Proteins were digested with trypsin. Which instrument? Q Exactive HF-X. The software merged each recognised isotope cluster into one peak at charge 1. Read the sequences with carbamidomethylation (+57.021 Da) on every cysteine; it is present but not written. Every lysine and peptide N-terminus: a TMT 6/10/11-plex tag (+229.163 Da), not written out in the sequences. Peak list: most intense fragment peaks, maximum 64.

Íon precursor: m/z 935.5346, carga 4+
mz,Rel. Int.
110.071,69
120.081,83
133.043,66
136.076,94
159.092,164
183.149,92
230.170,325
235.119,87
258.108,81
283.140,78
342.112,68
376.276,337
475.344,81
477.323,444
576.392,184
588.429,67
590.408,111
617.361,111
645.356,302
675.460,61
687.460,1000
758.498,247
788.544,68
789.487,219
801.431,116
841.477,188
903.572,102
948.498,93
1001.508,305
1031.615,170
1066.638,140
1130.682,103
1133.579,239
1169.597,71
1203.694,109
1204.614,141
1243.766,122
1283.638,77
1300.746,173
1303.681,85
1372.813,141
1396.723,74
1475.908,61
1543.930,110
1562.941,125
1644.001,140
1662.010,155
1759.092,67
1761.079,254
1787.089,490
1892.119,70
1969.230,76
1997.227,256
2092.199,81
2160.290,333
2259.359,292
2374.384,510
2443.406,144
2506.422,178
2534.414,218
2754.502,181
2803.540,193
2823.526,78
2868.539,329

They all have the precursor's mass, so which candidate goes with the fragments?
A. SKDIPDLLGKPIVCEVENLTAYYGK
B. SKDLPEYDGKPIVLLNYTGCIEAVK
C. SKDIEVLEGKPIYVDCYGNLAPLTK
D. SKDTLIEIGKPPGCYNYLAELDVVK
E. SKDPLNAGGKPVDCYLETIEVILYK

Choose C, SKDIEVLEGKPIYVDCYGNLAPLTK. Matched b and y ions per candidate: 2 for A, 3 for B, 18 for C, 3 for D and 2 for E.

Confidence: 99%
Peak assignments: 687.460 -> y4 | 2374.384 -> b15 | 1787.089 -> b10 | 477.323 -> y2 | 376.276 -> y1 | 2160.290 -> b13 | 2868.539 -> b19 | 230.170 -> intact tag | 2259.359 -> b14 | 1997.227 -> b12 | 758.498 -> y5 | 789.487 -> b3 | 2534.414 -> b16 | 2754.502 -> b18 | 2506.422 -> a16 | 1031.615 -> b5 | 1372.813 -> b8 | 1243.766 -> b7 | 590.408 -> y3 | 1130.682 -> b6 | 136.076 -> imm Y | 1969.230 -> a12 | 1759.092 -> a10 | 133.043 -> imm C(cam)